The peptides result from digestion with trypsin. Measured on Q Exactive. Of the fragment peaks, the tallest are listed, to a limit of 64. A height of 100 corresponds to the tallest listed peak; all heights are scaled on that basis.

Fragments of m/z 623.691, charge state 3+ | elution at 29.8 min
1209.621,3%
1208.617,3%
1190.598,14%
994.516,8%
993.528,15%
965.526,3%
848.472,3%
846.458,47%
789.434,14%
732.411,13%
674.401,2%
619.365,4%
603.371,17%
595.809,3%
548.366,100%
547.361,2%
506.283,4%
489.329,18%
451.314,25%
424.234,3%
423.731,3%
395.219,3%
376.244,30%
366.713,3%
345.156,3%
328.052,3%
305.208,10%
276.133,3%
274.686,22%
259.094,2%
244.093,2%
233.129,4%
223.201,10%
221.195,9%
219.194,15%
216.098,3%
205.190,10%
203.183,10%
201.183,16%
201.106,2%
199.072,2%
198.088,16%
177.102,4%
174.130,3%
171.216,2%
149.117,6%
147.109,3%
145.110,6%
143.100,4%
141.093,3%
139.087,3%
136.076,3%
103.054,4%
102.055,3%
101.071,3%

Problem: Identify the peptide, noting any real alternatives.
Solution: (itraq8)-ALNEGGFQSIPK(itraq8), probability 99%

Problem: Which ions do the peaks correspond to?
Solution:
  101.071 imm(Q)
  102.055 imm(E)
  216.098 int(QS)
  244.093 int(NE)
  274.686 y2++
  276.133 int(FQ)
  305.208 tag ion
  376.244 b1
  451.314 y1
  489.329 b2
  548.366 y2
  603.371 b3
  732.411 b4
  789.434 b5
  846.458 b6
  965.526 a7
  993.528 b7
  1190.598 b9-H2O
  1208.617 b9
  1209.621 b9 isotope

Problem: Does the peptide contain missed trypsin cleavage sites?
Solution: Count: 0.

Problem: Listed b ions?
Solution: b1, b2, b3, b4, b5, b6, b7 and b9.

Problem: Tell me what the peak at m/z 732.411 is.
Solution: mz=732.411; ion=b4; description=the first 4 residues (ALNE), charge 1+

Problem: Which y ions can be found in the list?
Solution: y1 and y2.